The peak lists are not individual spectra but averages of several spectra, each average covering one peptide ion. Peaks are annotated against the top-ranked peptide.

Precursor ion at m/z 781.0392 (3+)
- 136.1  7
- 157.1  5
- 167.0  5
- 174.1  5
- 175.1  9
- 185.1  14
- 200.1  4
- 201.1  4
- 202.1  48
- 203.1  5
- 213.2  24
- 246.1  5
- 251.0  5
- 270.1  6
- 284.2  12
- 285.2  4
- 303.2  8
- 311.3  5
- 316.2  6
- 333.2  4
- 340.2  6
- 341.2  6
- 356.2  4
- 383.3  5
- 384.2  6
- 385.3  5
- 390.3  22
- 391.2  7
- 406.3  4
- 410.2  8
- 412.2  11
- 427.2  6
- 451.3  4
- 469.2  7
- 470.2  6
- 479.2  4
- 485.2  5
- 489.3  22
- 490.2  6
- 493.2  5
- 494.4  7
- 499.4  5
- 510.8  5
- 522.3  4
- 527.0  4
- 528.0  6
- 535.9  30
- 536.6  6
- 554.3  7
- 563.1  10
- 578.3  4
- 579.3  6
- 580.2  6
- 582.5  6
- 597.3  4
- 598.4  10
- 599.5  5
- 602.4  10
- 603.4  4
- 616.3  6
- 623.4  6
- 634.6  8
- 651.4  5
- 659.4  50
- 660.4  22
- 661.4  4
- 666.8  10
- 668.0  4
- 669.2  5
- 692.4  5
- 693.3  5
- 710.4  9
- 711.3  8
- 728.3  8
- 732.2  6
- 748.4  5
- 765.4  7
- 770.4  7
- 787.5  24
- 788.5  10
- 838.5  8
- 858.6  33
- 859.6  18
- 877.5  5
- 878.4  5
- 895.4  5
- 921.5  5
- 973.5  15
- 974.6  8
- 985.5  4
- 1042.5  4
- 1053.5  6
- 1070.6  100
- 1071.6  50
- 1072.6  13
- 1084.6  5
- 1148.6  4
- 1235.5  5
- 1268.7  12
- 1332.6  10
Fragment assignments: y1 175.1; y2 246.1; y3 303.2; y4 390.3; y5 489.3; y6 602.4; y7 659.4; y8 787.5; y9 858.6; y11²⁺ 535.9; b2 202.1; y8-NH3 770.4; b2-NH3 185.1; b6-H3PO4 598.4; b7-H2O 765.4; a2 174.1; y10 or b10-H3PO4 973.5; y11 or y21²⁺ 1070.6; y4 M+1 391.2; y5 M+1 490.2; b6-H3PO4 M+1 599.5; y6 M+1 603.4; y7 M+1 660.4; y8 M+1 788.5; y9 M+1 859.6
First choice: SNILS(+79.97)TSSSNSLPDAQGLVSGAR (0.45); SNILSTS(+79.97)SSNSLPDAQGLVSGAR (0.25); SNILSTSSSNS(+79.97)LPDAQGLVSGAR (0.15)

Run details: Species sampled: Zea mays. Fragmented using HCD. Fragment tolerance: 0.5 m/z.